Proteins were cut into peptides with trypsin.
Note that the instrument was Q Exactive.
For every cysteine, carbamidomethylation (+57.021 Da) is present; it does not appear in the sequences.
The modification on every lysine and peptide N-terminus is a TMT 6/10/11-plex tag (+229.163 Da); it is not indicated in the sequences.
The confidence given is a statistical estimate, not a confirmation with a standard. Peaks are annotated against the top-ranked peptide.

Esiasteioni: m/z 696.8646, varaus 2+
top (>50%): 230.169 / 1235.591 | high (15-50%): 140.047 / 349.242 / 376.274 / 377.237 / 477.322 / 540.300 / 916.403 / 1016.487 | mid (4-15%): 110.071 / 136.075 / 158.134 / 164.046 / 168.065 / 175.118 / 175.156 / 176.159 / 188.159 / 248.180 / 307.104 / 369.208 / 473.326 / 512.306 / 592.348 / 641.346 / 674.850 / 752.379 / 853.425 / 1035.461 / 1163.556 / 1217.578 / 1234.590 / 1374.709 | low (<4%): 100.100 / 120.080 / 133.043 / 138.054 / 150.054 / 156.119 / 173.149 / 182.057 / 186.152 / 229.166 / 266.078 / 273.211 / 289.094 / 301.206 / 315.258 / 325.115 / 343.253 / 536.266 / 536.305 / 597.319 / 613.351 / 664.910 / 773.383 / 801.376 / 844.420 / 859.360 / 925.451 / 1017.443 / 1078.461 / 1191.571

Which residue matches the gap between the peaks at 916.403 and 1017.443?
Subtraction gives 101.040, which matches the residue mass of threonine (T) (101.048).

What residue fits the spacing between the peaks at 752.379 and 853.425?
gap=101.046; residue=threonine (T); residue mass=101.048

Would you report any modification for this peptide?
The answer is no.

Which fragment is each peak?
376.27 y1
477.32 y2
592.35 y3
752.38 y4
853.43 y5
1016.49 y6
377.24 b1
540.30 b2
641.35 b3
801.38 b4
916.40 b5
1017.44 b6
349.24 a1
512.31 a2
613.35 a3
773.38 a4
120.08 imm F
133.04 imm C(cam)
136.08 imm Y
230.17 whole tag

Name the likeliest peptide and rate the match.
FYTCDTK
Est. probability: 99%